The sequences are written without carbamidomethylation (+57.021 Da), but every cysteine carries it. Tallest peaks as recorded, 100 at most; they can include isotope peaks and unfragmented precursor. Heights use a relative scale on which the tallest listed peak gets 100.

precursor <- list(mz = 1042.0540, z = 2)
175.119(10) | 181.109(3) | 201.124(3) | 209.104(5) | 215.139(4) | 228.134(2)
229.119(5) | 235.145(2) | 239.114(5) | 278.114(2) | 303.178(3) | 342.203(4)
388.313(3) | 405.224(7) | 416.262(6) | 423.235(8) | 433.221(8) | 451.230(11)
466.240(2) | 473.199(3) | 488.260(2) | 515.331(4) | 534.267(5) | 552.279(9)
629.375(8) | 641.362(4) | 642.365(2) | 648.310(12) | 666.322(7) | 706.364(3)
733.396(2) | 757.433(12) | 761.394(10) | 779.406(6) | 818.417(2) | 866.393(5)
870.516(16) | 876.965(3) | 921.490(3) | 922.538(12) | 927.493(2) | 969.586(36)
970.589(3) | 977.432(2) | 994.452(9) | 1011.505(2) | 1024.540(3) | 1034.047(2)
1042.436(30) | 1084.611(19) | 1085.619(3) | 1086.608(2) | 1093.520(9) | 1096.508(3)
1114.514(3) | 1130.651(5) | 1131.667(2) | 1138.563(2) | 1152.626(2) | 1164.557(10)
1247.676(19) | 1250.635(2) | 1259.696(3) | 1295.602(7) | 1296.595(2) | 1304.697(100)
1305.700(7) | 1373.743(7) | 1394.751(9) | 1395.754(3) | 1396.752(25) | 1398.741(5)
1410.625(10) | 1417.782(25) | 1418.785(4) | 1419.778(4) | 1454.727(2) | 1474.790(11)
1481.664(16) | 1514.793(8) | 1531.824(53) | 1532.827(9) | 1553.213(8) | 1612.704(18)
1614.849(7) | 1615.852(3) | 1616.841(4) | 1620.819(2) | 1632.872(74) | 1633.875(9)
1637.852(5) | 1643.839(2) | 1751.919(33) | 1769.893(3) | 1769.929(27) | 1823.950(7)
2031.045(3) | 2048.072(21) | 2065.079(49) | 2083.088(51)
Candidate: ELAHTNLGYDVLQNVLQR
Reliability: firm, 99%
Could also be: n/a
Modified residues: none; Elemental formula: C91H147N27O29; Monoisotopic mass: 2082.0858 Da; Intensity explained: 65%; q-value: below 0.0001
Assignments:
175.119  y1
181.109  internal-AH-28
209.104  internal-AH
215.139  a2
228.134  internal-NL
239.114  internal-HT
303.178  y2
416.262  y3
423.235  a4
433.221  b4-18
451.230  b4
466.240  internal-HTNL
515.331  y4
534.267  b5-18
552.279  b5
629.375  y5
648.310  b6-18
666.322  b6
757.433  y6
761.394  b7-18
779.406  b7
818.417  b8-18
870.516  y7
969.586  y8
970.589  y8 13C
1084.611  y9
1085.619  y9 13C
1096.508  b10-18
1114.514  b10
1247.676  y10
1304.697  y11
1305.700  y11 13C
1417.782  y12
1418.785  y12 13C
1419.778  y12 13C2
1454.727  b13
1514.793  y13-17
1531.824  y13
1532.827  y13 13C
1614.849  y14-18
1615.852  y14-18 13C
1632.872  y14
1633.875  y14 13C
1751.919  y15-18
1769.929  y15
1823.950  y16-17
2083.088  parent
Another precursor seems to contribute: DGSNVMADMAVQCFAGNAAR, charge 2, m/z 1042.95; its peaks: b5 473.199, y5 488.260, y7 706.364, y8 866.393, y9 994.452, y10 1093.520, y11 1164.557, y12 1295.602, y13 1410.625, y14 1481.664, y15 1612.704

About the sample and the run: Sample details: organism: Treponema phagedenis; material: cell pellet. Peptides were produced with trypsin as the protease. The instrument in this experiment was Q Exactive.